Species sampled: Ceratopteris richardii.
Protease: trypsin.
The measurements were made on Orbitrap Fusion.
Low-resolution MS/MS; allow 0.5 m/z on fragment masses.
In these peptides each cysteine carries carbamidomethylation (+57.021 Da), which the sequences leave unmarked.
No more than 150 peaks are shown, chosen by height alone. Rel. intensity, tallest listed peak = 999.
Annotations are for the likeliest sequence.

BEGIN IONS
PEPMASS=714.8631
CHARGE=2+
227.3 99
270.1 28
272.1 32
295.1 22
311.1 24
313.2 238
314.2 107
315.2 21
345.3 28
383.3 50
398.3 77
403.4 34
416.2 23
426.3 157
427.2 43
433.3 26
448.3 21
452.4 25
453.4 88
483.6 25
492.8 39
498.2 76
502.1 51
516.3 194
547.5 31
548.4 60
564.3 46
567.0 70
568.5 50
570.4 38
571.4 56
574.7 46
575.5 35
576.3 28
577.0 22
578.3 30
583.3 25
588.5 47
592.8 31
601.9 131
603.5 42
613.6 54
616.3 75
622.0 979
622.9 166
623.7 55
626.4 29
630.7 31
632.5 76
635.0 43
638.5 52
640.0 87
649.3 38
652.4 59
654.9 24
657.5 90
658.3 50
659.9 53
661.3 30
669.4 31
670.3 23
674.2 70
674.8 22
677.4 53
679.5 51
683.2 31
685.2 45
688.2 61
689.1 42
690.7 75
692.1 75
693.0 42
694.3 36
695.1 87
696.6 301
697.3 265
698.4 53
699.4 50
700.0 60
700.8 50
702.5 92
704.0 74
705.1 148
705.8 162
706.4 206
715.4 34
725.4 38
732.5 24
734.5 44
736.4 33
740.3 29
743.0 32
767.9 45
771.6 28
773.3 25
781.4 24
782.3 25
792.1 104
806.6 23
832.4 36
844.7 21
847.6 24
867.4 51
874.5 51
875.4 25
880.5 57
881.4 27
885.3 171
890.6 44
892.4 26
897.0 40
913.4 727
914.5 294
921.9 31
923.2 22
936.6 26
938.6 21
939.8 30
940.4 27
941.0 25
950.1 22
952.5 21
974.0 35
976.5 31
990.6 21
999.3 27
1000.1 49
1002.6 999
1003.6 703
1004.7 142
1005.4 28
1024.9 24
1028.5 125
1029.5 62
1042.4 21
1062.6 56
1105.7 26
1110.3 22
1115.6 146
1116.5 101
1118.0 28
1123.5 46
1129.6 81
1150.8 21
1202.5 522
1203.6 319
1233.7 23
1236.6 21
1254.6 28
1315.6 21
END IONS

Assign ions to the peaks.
[(227.3, "b2"), (314.2, "b3"), (383.3, "b4-18"), (453.4, "y3"), (516.3, "b5"), (601.9, "y10^2"), (616.3, "y4"), (694.3, "b7-18"), (705.8, "parent-18^2"), (913.4, "y7"), (914.5, "y7 iso1"), (976.5, "b9"), (1028.5, "y8"), (1029.5, "y8 iso1"), (1115.6, "y9"), (1116.5, "y9 iso1"), (1123.5, "b10"), (1202.5, "y10"), (1203.6, "y10 iso1"), (1236.6, "b11-18"), (1254.6, "b11"), (1315.6, "y11")]

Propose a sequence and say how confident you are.
LLSSDPVTYFMR
Confidence: high, 99%

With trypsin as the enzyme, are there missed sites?
It has none.

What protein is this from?
Lipoxygenase (KP509_04G085100, A0A8T2UYV8), residues 830 to 841.